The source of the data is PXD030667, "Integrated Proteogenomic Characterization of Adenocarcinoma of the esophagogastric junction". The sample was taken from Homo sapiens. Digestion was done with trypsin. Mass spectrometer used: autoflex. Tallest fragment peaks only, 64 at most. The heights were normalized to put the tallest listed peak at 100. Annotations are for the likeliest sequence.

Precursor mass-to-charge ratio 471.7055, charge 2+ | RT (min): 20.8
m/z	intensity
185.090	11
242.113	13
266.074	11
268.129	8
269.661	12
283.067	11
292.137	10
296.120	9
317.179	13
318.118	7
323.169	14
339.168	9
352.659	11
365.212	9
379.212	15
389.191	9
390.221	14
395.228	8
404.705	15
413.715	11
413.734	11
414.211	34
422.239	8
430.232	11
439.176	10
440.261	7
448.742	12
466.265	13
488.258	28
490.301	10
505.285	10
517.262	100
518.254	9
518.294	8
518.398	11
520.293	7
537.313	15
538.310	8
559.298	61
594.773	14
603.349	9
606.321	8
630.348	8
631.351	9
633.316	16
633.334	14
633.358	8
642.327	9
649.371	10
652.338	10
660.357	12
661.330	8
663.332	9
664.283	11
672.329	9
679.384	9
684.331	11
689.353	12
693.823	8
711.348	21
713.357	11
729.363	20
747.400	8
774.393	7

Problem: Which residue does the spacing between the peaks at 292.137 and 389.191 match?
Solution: Between the peaks lies a gap of 97.054, matching proline (P), for which the residue mass is 97.053.

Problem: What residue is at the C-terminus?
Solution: The residue is proline (P).

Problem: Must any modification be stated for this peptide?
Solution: Yes. Modification(s): phosphorylation on S8.

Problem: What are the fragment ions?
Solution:
- 283.067: y2
- 292.137: b3
- 389.191: b4
- 488.258: b5
- 559.298: b6
- 660.357: b7
- 185.090: y2-H3PO4
- 642.327: b7-H2O
- 729.363: b8-H3PO4

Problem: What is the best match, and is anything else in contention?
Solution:
#1 HGPPVATS(ph)P (secure)

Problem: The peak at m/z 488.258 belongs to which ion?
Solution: The identity of the m/z 488.258 peak is b5: the first 5 residues (HGPPV), charge 1+.

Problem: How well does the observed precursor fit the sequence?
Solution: The expected m/z is 471.7077, making the error -4.6 ppm.